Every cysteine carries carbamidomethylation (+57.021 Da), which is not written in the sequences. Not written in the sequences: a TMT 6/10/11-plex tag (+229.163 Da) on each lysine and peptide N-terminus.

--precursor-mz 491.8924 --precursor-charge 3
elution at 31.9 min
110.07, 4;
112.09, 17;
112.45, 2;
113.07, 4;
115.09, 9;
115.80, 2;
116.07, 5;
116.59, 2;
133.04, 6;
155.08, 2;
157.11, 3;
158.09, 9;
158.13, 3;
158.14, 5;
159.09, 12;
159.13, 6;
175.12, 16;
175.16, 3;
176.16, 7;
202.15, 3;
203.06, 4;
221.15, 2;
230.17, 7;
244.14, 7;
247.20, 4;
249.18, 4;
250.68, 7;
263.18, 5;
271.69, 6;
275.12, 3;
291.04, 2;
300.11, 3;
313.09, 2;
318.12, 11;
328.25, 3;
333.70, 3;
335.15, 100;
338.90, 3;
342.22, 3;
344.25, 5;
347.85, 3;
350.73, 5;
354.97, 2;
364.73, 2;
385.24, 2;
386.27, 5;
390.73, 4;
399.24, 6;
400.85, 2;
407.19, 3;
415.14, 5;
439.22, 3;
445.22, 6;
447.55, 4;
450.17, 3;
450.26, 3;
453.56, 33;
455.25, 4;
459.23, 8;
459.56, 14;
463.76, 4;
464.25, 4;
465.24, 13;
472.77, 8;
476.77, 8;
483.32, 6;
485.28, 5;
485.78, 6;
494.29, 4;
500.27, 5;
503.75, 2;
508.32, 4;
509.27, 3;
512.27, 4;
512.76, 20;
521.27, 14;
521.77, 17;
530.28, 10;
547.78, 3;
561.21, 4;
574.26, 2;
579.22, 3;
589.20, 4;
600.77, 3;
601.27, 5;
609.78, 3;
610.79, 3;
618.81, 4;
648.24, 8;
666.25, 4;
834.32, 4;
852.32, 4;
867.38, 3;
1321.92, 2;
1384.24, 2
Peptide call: RRWS[+79.9663]EDCR (99%)
Calculated mass: 1472.6547 Da
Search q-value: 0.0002
Protein match: ETS domain-containing transcription factor ERF (ERF, P50548)
Residues whose order the peaks leave open: none
Fragment annotation: immonium R-NH3 at 112.09; immonium C(cam) at 133.04; y1-H2O at 157.11; y1-NH3 at 158.09; immonium W at 159.09; y1 at 175.12; cleaved tag at 230.17; b2-NH3++ at 263.18; b2++ at 271.69; y2-NH3 at 318.12; y2 at 335.15; b3++ at 364.73; b1 at 386.27; b4-H3PO4++ at 399.24; b4-H2O++ at 439.22; y3 at 450.17; p-H3PO4+++ at 459.23; b5-H3PO4++ at 463.76; b6-H3PO4++ at 521.27; y4-H2O at 561.21; y4 at 579.22; y5-H3PO4 at 648.24; y6-H3PO4 at 834.32

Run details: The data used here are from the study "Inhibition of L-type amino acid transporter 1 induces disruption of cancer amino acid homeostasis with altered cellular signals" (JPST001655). The analysed material came from Homo sapiens. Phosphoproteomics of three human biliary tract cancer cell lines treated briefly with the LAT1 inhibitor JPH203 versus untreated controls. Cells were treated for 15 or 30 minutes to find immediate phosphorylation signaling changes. The sample: material: biliary tract cancer cells; strain: KKU-100; time: 30 min; extract: Fe(III)-IMAC phosphopeptide enrichment. Proteins were proteolysed with trypsin. For these measurements the instrument was Q Exactive.